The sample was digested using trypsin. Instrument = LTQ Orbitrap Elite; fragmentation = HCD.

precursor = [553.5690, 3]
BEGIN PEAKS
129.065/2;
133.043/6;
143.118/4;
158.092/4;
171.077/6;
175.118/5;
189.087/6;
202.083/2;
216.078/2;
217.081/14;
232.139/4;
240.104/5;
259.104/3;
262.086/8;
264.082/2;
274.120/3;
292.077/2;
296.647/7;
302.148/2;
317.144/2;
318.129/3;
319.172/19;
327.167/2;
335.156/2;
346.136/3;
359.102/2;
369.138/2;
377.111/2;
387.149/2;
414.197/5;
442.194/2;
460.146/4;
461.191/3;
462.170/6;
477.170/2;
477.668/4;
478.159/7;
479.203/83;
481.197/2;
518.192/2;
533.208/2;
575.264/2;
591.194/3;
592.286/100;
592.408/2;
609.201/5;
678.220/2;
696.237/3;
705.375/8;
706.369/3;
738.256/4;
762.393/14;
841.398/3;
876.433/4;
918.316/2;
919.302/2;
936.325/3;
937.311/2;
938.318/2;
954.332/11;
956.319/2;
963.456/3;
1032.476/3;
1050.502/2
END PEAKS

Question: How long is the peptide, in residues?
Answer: Length: 15 residues.

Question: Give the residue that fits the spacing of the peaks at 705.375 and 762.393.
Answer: Gap: 57.018 | Match: glycine (G) | Residue mass: 57.021

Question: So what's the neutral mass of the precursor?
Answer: 1657.685 Da, obtained as 3 × (m/z − 1.00728).

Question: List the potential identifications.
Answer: TDTC(cam)MSSNGLLC(cam)SGR, confident

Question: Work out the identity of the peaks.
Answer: imm. C(cam) (133.04) | y1-NH3+ (158.09) | y1+ (175.12) | a2+ (189.09) | int(SN) (202.08) | b2+ (217.08) | y2+ (232.14) | y4++ (240.10) | int(SNG) (259.10) | int(TC(cam)) (262.09) | int(C(cam)M-CO) (264.08) | int(LC(cam)) (274.12) | int(C(cam)M) (292.08) | y5++ (296.65) | y3-NH3+ (302.15) | b3+ (318.13) | y3+ (319.17) | int(SSNG) (346.14) | int(DTC(cam)-H2O) (359.10) | int(DTC(cam)) (377.11) | b4-H2O+ (460.15) | y4-H2O+ (461.19) | y4-NH3+ (462.17) | b4+ (478.16) | y4+ (479.20) | y5-NH3+ (575.26) | b5-H2O+ (591.19) | y5+ (592.29) | b5+ (609.20) | b6-H2O+ (678.22) | b6+ (696.24) | y6+ (705.38) | y7+ (762.39) | y8+ (876.43) | b9-H2O+ (936.33) | b9-NH3+ (937.31) | b9-NH3+ isotope (938.32) | b9+ (954.33) | y9+ (963.46) | y10-H2O+ (1032.48) | y10+ (1050.50)

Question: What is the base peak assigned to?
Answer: You are looking at y5+ at m/z 592.286, which corresponds to the last 5 residues (LCSGR), charge 1+.